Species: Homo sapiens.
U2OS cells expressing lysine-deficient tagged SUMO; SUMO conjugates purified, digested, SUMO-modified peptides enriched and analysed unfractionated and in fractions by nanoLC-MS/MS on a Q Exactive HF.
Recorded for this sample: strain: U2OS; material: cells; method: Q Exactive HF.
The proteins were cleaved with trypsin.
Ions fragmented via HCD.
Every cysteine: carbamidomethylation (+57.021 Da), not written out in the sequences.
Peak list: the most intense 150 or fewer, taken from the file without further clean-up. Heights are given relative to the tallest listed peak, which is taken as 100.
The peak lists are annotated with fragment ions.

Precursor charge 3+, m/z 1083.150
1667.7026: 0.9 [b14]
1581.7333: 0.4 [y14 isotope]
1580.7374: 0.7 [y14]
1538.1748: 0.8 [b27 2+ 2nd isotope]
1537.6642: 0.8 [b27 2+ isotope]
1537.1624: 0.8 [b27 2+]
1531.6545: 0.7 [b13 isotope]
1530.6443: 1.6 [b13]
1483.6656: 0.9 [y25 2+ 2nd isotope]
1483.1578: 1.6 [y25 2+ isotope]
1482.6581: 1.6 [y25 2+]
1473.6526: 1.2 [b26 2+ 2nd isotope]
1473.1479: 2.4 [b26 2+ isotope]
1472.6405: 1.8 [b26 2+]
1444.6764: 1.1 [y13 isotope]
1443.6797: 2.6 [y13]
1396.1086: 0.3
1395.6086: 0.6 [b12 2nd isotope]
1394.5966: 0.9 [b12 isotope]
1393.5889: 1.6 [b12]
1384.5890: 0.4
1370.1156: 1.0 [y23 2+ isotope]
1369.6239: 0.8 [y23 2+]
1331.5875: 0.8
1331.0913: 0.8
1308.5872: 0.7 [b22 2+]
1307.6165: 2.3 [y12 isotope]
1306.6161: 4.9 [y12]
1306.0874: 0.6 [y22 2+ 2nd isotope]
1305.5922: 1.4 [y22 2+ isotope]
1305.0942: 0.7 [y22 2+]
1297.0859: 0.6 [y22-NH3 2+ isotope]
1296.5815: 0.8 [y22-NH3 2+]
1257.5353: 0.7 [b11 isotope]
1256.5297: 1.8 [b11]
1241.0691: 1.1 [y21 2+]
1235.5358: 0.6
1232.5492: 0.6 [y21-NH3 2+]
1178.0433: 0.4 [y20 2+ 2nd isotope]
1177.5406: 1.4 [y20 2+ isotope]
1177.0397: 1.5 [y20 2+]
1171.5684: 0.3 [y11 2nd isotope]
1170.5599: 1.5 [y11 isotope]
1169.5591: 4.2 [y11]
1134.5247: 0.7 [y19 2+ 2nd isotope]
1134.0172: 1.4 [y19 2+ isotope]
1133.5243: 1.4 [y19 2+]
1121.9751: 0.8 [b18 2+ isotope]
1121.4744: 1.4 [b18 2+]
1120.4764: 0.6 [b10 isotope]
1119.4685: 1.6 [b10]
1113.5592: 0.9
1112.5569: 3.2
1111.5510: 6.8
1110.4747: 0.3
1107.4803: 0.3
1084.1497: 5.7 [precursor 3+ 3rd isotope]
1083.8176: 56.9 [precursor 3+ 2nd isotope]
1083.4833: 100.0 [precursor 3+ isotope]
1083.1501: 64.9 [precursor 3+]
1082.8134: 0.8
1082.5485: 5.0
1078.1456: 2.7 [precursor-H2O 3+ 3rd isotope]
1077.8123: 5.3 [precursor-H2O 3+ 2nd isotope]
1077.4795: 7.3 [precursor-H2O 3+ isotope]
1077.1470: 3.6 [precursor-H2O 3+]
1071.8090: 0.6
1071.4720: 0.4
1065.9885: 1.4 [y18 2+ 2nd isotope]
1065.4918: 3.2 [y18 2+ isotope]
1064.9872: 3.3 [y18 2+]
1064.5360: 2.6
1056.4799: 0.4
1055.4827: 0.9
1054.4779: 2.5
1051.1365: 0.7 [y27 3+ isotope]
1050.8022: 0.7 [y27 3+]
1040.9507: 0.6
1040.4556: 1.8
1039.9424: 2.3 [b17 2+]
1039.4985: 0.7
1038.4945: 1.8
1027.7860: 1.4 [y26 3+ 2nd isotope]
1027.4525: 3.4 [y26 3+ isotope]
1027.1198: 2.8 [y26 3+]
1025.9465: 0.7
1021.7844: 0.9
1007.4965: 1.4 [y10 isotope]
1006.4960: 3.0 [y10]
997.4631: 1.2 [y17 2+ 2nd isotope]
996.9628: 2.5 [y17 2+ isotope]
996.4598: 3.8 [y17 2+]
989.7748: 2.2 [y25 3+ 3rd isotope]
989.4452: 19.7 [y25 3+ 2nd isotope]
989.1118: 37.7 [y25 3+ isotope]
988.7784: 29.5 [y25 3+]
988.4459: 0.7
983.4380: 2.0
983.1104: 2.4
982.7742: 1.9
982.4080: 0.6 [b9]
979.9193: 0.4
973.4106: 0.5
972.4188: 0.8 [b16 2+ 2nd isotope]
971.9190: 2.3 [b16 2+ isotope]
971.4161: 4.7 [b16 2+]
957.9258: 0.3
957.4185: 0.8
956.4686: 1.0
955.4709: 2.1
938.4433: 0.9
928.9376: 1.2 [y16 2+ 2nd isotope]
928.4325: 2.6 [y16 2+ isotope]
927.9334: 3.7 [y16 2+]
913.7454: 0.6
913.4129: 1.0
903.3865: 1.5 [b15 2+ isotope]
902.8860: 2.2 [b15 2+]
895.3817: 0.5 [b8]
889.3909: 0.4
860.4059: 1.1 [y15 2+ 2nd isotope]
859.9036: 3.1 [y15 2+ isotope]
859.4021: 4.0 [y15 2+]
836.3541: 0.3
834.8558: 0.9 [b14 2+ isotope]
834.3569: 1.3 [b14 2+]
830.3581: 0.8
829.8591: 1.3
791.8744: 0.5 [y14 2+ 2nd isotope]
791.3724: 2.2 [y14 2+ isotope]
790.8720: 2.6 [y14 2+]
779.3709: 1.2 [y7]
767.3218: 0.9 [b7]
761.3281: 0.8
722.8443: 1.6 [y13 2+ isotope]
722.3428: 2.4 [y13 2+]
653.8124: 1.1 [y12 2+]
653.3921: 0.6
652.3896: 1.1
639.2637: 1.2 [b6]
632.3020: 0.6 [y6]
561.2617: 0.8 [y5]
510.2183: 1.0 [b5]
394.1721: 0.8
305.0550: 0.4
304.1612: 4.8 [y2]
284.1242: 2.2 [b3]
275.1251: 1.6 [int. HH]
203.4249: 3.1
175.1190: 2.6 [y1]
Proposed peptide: PADPEEQQSHHHHHHHHYGGLFAGAEER
Probability: 0.99
Modifications: none
Protein: Zinc finger protein 281 (ZNF281, Q9Y2X9)
Location: 132-159
Taxon: Homo sapiens
Observed mass: 3246.428 Da
Residues whose order the peaks leave open: P4-E5, G19-L21, G24-E26